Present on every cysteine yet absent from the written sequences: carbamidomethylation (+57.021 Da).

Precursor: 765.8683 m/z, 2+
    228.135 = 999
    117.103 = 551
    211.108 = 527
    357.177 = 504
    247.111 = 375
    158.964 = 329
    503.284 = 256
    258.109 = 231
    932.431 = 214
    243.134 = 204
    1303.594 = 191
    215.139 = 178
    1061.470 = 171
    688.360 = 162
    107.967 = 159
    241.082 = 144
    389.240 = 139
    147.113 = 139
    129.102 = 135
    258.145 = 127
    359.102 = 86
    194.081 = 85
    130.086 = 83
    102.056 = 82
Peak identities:
147.113: y1
389.240: y3
503.284: y4
688.360: y6
932.431: y8
1061.470: y9
1303.594: y11
228.135: b2
357.177: b3
129.102: y1-H2O
130.086: y1-NH3
258.145: y2-H2O
211.108: b2-NH3
215.139: int(EL-CO)
243.134: int(EL)
258.109: int(QE)
102.056: Imm-E
Top candidate: VQELEEDNANLEK
Estimated confidence: 99%
Next best: nothing close
PTMs: none; Mass error: +0.7 ppm; Precursor neutral mass: 1529.722 Da; Order not shown by the fragments: V1-Q2, E6-D7, N8-A9, L11-E12

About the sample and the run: organism=Rattus norvegicus. Recorded for this sample: method: nanoLC-MS/MS, data-dependent acquisition, label-free. The proteins were cleaved with trypsin.